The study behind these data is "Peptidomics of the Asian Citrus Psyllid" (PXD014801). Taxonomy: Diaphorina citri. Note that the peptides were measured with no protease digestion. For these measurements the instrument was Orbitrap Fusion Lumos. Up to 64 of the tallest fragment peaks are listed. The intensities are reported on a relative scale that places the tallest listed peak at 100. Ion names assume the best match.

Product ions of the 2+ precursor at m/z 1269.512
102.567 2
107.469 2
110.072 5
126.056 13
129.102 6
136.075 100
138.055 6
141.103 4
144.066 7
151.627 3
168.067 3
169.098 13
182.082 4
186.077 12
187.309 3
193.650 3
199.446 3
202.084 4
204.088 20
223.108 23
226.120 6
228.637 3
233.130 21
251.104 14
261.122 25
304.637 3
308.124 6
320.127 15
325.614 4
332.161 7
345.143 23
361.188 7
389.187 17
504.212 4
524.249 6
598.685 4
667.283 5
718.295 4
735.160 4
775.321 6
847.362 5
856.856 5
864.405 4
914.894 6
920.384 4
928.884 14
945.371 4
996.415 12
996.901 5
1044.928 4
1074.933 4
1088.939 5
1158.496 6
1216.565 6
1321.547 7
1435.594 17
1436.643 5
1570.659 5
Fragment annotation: 182.082 [y1], 345.143 [y2], 261.122 [b2], 332.161 [b3], 389.187 [b4], 667.283 [b6], 945.371 [b8], 1158.496 [b10], 1321.547 [b11], 1435.594 [b12], 718.295 [b12 2+], 856.856 [b14 2+], 928.884 [b16 2+], 920.384 [b16-NH3 2+], 1044.928 [b18-H2O 2+], 1088.939 [b19-NH3 2+], 233.130 [a2], 361.188 [a4], 141.103 [int. PA-CO], 169.098 [int. PA], 202.084 [int. NS], 223.108 [int. YS-CO], 226.120 [int. PAG], 251.104 [int. YS], 308.124 [int. SGY], 504.212 [int. PAGYD], 136.075 [immonium Y]
Best match: YPAGYDYDRGYNYNSGYSSYY
Probability: 99%
Molecular formula: C117H144N26O39
Calculated monoisotopic mass: 2537.0084 Da
Cleavages seen: 12 of 20
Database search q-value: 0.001
Organism: Diaphorina citri
Measured neutral mass: 2537.009 Da